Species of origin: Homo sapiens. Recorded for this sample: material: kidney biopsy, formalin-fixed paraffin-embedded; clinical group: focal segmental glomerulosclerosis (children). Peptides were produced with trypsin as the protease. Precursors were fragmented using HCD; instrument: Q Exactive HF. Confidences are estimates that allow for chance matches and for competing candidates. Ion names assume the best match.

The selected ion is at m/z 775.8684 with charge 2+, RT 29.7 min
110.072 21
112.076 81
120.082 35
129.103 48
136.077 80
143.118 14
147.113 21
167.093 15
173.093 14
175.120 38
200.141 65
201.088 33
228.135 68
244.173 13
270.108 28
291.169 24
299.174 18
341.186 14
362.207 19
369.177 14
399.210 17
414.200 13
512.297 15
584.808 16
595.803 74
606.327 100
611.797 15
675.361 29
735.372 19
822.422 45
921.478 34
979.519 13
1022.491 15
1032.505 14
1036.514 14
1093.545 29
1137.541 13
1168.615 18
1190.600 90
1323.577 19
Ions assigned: [(147.11, "y1 +K"), (291.17, "y3 +SG"), (362.21, "y4 +A"), (606.33, "y6 +PF"), (735.37, "y7 +E"), (1022.49, "y9 +TW"), (1137.54, "y10 +D"), (1323.58, "y12 +AD"), (228.14, "b2 +K[+27.9949]A"), (299.17, "b3 +A"), (414.20, "b4 +D"), (129.10, "a1"), (200.14, "a2"), (120.08, "Imm-F")]
Potential peptides:
* K[+27.9949]AADDTWEPFASGK, probability 90%
Molecular formula: C69H99N17O24 | Calculated monoisotopic mass: 1549.7049 Da | Precursor mass error: +11.2 ppm | Source protein: Transthyretin (TTR, P02766) | Position in protein: 55-68 | Precursor neutral mass: 1549.722 Da